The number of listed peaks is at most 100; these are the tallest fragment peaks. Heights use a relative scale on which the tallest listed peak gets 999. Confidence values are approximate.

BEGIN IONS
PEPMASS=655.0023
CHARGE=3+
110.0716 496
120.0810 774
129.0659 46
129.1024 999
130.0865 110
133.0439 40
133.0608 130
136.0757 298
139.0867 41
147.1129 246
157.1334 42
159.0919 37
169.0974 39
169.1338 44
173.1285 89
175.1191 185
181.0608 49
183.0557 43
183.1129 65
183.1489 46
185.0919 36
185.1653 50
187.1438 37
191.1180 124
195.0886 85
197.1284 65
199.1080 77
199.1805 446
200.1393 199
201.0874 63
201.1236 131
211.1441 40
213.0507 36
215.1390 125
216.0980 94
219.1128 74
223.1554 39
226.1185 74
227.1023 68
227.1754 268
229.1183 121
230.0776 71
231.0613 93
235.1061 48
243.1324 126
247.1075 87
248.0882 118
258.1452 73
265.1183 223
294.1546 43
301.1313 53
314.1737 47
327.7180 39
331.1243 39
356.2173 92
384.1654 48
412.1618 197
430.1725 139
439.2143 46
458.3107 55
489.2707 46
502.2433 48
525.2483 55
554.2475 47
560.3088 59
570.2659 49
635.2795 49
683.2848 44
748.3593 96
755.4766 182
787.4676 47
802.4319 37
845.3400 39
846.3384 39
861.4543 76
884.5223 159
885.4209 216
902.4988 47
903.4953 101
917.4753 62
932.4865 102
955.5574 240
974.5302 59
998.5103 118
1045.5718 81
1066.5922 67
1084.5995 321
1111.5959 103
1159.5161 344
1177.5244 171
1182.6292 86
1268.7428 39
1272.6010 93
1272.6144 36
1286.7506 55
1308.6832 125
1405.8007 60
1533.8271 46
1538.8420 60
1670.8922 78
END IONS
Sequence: EYHLFRESDILAKIDN (99%)
Share of listed intensity explained: 30%; Backbone bonds with an ion: 8 of 15; Residues the ladder does not order: L4-D9, K13-I14
What each peak is: Imm-H at 110.07, Imm-F at 120.08, y1 at 133.06, Imm-Y at 136.08, y2-H2O at 230.08, y2-NH3 at 231.06, y2 at 248.09, a2 at 265.12, b3-H2O at 412.16, b3 at 430.17, y4 at 489.27, b4-H2O at 525.25, y5 at 560.31, y15^2 at 917.48, b9-H2O at 1159.52, b9 at 1177.52, b10-H2O at 1272.60, y13 at 1533.83, y14 at 1670.89

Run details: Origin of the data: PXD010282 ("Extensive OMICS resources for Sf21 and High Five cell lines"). The study covers Spodoptera frugiperda and Trichoplusia ni. Sample conditions: strain: Sf21; material: cells; extract: tryptic peptides, high pH reversed-phase prefractionated; method: MaxQuant Andromeda peak list, HCD FTMS. The digesting enzyme was trypsin. Peaks come from MaxQuant's processed lists, in which most multiply charged fragments are given as 1+.